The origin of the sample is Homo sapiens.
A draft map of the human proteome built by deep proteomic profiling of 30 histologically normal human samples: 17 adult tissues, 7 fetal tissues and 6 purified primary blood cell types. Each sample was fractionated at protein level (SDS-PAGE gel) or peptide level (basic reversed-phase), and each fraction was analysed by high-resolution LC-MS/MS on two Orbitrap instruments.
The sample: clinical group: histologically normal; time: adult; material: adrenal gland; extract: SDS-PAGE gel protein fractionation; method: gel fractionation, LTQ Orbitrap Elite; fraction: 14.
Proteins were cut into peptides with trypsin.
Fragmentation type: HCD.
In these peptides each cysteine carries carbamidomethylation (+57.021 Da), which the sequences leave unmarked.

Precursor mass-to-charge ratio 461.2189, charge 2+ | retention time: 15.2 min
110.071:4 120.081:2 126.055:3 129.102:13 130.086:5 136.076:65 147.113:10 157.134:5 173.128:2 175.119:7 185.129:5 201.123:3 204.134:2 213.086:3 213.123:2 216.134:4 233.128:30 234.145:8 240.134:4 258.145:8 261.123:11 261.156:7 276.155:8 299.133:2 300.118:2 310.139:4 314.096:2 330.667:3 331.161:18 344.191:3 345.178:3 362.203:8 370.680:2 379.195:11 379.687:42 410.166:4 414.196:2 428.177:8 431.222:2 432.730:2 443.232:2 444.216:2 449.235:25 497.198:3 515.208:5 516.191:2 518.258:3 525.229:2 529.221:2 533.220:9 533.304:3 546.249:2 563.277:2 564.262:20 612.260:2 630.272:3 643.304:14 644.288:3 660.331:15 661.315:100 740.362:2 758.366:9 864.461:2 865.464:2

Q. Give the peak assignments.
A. 147.113 = y1 | 234.145 = y2 | 362.203 = y3 | 449.235 = y4 | 564.262 = y5 | 661.315 = y6 | 331.161 = y6 2+ | 758.366 = y7 | 379.687 = y7 2+ | 261.123 = b2 | 129.102 = y1-H2O | 130.086 = y1-NH3 | 216.134 = y2-H2O | 344.191 = y3-H2O | 345.178 = y3-NH3 | 431.222 = y4-H2O | 546.249 = y5-H2O | 643.304 = y6-H2O | 644.288 = y6-NH3 | 740.362 = y7-H2O | 370.680 = y7-H2O 2+ | 233.128 = a2 | 213.086 = int(PN(+0.98)) | 300.118 = int(PN(+0.98)S) | 310.139 = int(PPN(+0.98)) | 428.177 = int(PN(+0.98)SQ) | 515.208 = int(PN(+0.98)SQS) | 525.229 = int(PPN(+0.98)SQ) | 612.260 = int(PPN(+0.98)SQS) | 136.076 = Imm-Y

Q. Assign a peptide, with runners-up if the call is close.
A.
1) YPPN(+0.98)SQSK - very high, 99%